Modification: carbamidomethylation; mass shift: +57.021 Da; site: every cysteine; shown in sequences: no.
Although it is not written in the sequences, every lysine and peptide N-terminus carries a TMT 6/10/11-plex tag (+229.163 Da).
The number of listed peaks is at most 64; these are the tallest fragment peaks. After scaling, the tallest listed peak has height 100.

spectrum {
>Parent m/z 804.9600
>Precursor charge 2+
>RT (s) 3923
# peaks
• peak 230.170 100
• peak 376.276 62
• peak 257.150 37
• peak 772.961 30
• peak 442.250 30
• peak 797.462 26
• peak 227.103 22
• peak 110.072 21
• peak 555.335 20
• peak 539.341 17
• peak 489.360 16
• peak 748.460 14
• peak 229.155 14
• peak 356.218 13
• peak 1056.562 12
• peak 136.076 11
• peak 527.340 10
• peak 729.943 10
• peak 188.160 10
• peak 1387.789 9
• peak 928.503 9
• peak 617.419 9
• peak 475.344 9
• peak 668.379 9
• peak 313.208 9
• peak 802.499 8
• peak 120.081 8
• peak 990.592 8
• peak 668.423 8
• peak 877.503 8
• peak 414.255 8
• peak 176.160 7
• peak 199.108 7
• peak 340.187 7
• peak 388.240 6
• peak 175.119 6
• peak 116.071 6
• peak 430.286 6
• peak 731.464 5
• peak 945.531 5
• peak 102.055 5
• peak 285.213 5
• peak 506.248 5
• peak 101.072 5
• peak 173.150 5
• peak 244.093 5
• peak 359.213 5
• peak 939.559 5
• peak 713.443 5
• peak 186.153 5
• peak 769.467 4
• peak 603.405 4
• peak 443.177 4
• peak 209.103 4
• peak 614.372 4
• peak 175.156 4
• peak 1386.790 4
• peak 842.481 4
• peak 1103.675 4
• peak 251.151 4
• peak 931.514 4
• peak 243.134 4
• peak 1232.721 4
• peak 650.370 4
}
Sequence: M[Oxidation]EILEMQLK - 99%
Intensity explained: 51%; Cleavages seen: 8 of 8; Neutral mass: 1607.905 Da
Identified fragments: 376.276 (y1+), 489.360 (y2+), 617.419 (y3+), 748.460 (y4+), 877.503 (y5+), 990.592 (y6+), 1103.675 (y7+), 1232.721 (y8+), 506.248 (b2+), 442.250 (b2-CH4SO+), 555.335 (b3-CH4SO+), 668.423 (b4-CH4SO+), 797.462 (b5-CH4SO+), 928.503 (b6-CH4SO+), 1056.562 (b7-CH4SO+), 772.961 (p-CH4SO++), 101.072 (imm Q), 102.055 (imm E), 230.170 (intact tag)
Likely also present: SLPSVETLGCTSVICSDK (3+, m/z 804.43): 430.286 (b2+), 527.340 (b3+), 614.372 (b4+), 713.443 (b5+), 842.481 (b6+)

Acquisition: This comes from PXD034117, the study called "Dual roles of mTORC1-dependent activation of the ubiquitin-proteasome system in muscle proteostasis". In terms of species, the sample is from Mus musculus. The protease used was trypsin. MS instrument: Q Exactive HF.